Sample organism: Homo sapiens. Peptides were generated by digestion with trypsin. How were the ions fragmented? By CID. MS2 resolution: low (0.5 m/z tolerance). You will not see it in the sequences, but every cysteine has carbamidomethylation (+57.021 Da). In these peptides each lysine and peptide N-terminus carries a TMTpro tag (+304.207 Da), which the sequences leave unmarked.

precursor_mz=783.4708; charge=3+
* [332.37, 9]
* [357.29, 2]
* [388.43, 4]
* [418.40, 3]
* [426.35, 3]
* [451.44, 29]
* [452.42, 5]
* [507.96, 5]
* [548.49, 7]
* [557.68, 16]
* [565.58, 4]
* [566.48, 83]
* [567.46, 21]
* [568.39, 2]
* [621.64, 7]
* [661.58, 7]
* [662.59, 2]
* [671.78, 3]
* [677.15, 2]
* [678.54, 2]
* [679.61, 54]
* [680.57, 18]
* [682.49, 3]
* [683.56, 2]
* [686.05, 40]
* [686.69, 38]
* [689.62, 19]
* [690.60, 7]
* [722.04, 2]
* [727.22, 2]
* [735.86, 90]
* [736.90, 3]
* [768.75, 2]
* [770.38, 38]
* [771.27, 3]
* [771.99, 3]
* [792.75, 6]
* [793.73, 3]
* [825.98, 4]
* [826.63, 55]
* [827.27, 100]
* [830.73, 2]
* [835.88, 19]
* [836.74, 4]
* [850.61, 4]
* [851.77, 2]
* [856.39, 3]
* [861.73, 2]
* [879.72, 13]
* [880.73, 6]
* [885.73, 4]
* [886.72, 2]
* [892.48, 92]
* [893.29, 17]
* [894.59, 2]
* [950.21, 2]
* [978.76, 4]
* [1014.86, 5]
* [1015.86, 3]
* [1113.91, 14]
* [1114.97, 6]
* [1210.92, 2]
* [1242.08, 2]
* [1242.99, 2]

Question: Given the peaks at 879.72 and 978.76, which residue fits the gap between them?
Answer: Here the gap is 99.04, a match for valine (V) with its residue mass of 99.07.

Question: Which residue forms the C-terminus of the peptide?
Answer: Lysine, symbol K.

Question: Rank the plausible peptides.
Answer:
1) IASLPVEVQEVSLLDK 99%

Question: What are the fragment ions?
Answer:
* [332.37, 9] unassigned
* [357.29, 2] unassigned
* [388.43, 4] unassigned
* [418.40, 3] b1
* [426.35, 3] unassigned
* [451.44, 29] y1
* [452.42, 5] y1 M+1
* [507.96, 5] unassigned
* [548.49, 7] unassigned
* [557.68, 16] b8 2+
* [565.58, 4] unassigned
* [566.48, 83] y2
* [567.46, 21] y2 M+1
* [568.39, 2] unassigned
* [621.64, 7] b9 2+
* [661.58, 7] unassigned
* [662.59, 2] unassigned
* [671.78, 3] unassigned
* [677.15, 2] unassigned
* [678.54, 2] unassigned
* [679.61, 54] y3
* [680.57, 18] y3 M+1
* [682.49, 3] unassigned
* [683.56, 2] unassigned
* [686.05, 40] b10 2+
* [686.69, 38] unassigned
* [689.62, 19] b4
* [690.60, 7] b4 M+1
* [722.04, 2] unassigned
* [727.22, 2] unassigned
* [735.86, 90] b11 2+
* [736.90, 3] unassigned
* [768.75, 2] unassigned
* [770.38, 38] b12-H2O 2+
* [771.27, 3] unassigned
* [771.99, 3] unassigned
* [792.75, 6] y4
* [793.73, 3] y4 M+1
* [825.98, 4] unassigned
* [826.63, 55] b13-H2O 2+
* [827.27, 100] unassigned
* [830.73, 2] y12 2+
* [835.88, 19] b13 2+
* [836.74, 4] unassigned
* [850.61, 4] unassigned
* [851.77, 2] unassigned
* [856.39, 3] unassigned
* [861.73, 2] y5-H2O
* [879.72, 13] y5
* [880.73, 6] y5 M+1
* [885.73, 4] b6
* [886.72, 2] b6 M+1
* [892.48, 92] b14 2+
* [893.29, 17] unassigned
* [894.59, 2] unassigned
* [950.21, 2] unassigned
* [978.76, 4] y6
* [1014.86, 5] b7
* [1015.86, 3] b7 M+1
* [1113.91, 14] b8
* [1114.97, 6] b8 M+1
* [1210.92, 2] unassigned
* [1242.08, 2] unassigned
* [1242.99, 2] unassigned

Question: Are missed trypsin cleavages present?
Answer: Zero missed sites.